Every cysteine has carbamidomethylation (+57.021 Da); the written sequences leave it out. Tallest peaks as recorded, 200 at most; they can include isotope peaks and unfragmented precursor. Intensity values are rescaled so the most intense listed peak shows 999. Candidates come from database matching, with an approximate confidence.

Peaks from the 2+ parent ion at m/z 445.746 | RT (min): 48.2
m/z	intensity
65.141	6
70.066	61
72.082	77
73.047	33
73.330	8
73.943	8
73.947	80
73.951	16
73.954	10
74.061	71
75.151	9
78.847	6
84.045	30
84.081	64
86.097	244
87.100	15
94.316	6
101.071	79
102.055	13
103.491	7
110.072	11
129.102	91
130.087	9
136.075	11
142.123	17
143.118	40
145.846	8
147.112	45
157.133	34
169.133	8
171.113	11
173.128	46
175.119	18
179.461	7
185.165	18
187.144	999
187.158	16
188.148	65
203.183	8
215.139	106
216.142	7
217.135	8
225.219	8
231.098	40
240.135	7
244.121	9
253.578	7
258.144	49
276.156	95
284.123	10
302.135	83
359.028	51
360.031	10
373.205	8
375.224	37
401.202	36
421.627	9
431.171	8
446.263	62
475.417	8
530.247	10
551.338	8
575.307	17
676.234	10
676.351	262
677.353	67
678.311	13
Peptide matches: {"TITEAVEK": "high, 98%"}
PTMs: none
Chemical formula: C38H67N9O15
Calculated mass: 889.4757 Da
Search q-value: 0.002
Protein: Endoplasmic reticulum chaperone BIP (NEMVEDRAFT_v1g216823, A7SSL5)
Species: Nematostella vectensis
Residues whose order the peaks leave open: T1-I2, E4-A5
Explained peaks: 72.082 [imm(V)], 74.061 [a1], 84.045 [imm(E-H2O)], 84.081 [imm(K-NH3)], 86.097 [imm(L/I)], 87.100 [imm(L/I) iso1], 102.055 [imm(E)], 129.102 [y1-H2O], 130.087 [y1-NH3], 143.118 [internal-AV-CO], 147.112 [y1], 171.113 [internal-AV], 187.144 [a2], 188.148 [a2 iso1], 215.139 [b2], 216.142 [b2 iso1], 231.098 [internal-TE], 258.144 [y2-H2O], 276.156 [y2], 284.123 [internal-TEA-H2O], 302.135 [internal-TEA], 375.224 [y3], 401.202 [internal-TEAV], 575.307 [y5], 676.351 [y6], 677.353 [y6 iso1]

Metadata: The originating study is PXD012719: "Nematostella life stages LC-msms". The sample was sourced from Nematostella vectensis. Proteins were digested with trypsin. Acquisition: HCD on Q Exactive.